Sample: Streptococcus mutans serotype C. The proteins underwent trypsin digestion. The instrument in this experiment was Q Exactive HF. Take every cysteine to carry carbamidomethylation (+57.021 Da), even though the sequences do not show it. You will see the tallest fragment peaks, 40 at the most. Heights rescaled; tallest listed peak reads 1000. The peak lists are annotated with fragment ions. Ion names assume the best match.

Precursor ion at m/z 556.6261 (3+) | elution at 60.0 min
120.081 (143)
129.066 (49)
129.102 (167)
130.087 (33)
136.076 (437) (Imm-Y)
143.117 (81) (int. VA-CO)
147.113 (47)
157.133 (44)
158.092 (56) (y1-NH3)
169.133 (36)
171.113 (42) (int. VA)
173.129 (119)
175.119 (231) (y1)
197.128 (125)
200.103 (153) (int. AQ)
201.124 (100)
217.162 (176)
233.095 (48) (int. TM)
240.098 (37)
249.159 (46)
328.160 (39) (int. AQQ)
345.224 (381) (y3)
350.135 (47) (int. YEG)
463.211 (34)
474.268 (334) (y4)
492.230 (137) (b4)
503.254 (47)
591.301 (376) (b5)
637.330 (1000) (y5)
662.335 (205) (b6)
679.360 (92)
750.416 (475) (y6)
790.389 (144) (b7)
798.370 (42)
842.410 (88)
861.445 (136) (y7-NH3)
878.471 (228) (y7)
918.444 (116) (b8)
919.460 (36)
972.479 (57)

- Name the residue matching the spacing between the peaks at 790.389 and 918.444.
  The residue mass of glutamine (Q) is 128.059, which matches the gap of 128.055.

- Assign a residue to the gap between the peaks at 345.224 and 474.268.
  Taking the difference yields 129.044, in agreement with glutamate (E), residue mass 129.043.

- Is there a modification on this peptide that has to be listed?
  No, none to report.

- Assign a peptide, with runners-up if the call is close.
  KTMMVAQQLYEGIR
Certainty: 99%
Alternative assignments: none close

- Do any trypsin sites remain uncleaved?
  Missed cleavages: 1; C-terminal to K1.